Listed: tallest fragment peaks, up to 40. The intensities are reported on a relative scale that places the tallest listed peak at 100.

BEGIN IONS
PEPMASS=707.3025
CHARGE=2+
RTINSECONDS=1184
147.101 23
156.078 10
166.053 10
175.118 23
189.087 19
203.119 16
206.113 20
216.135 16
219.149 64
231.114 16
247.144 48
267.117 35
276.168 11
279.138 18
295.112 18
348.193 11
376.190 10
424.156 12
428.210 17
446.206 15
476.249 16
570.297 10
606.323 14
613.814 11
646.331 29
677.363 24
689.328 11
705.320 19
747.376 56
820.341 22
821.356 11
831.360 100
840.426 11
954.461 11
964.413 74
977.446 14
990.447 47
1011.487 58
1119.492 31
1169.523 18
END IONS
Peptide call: M[+15.9949]FEGLDNDAETR (firm)
Modifications: oxidation on M1 | Calculated monoisotopic mass: 1412.5878 Da | Cleavages seen: 7 of 11 | Residues whose order the peaks leave open: M1-F2, G4-L5, N7-D8, A9-E10
Identified fragments: 990.45 is y9+; 267.12 is a2+; 1119.49 is y10+; 175.12 is y1+; 820.34 is y7+; 705.32 is y6+; 295.11 is b2+; 476.25 is y4+; 231.11 is b2-CH4SO+; 424.16 is b3+; 276.17 is y2+
Likely interfering peptide: ADSKGNYASTGVSR [z=2] - 606.32 is y6+; 677.36 is y7+; 840.43 is y8+; 954.46 is y9+; 1011.49 is y10+

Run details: Digest: trypsin. Setup: Orbitrap Exploris 240, HCD.